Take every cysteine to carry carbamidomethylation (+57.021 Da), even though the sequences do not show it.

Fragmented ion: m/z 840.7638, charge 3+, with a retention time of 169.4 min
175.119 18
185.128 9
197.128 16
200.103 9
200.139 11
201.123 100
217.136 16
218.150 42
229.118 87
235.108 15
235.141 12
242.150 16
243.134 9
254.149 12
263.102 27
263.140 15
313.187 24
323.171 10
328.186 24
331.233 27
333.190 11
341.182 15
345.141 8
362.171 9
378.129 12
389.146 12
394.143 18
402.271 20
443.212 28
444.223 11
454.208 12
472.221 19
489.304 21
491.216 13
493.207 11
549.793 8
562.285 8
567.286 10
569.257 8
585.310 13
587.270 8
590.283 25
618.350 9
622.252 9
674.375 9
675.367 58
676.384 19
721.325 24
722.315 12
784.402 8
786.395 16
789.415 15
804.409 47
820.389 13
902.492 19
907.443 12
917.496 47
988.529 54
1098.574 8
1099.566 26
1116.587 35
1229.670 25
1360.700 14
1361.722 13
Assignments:
185.13  int. AL
197.13  int. PV
200.10  int. QA
200.14  y2-H2O
201.12  a2
218.15  y2
229.12  b2
235.11  int. DF-CO
242.15  int. IQ
243.13  int. LE
254.15  int. GPV
263.10  int. DF
313.19  int. IQA
328.19  b3
331.23  y3
341.18  int. VSGP
345.14  int. GESA
362.17  int. VDF
394.14  int. DFM
402.27  y4
443.21  b4
489.30  y5
549.79  y11-H2O^2+
562.29  a5
590.28  b5
618.35  y6
675.37  y7
721.33  b6
786.40  y8-H2O
804.41  y8
820.39  b7
917.50  y9
988.53  y10
1098.57  y11-H2O
1099.57  y11-NH3
1116.59  y11
1229.67  y12
1360.70  y13
Proposed peptide: DLVDFMVSGPVMIQALEGESAIAK
Probability correct: 0.99
Also possible: none found
Chemical formula: C111H182N26O36S2; Monoisotopic mass: 2519.2651 Da; Matched intensity: 75%; Bonds covered: 18 of 23; Order not fixed by the main ion series: D1-L2, S8-V11, A23-K24

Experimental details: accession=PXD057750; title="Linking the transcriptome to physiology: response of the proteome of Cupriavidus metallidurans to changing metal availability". Sample from Cupriavidus metallidurans CH34. Sample conditions: medium: Tris-buffered mineral salt medium with sodium gluconate. Enzymatic digestion was performed using trypsin. Note that the data were acquired on Orbitrap Exploris 480 with HCD fragmentation.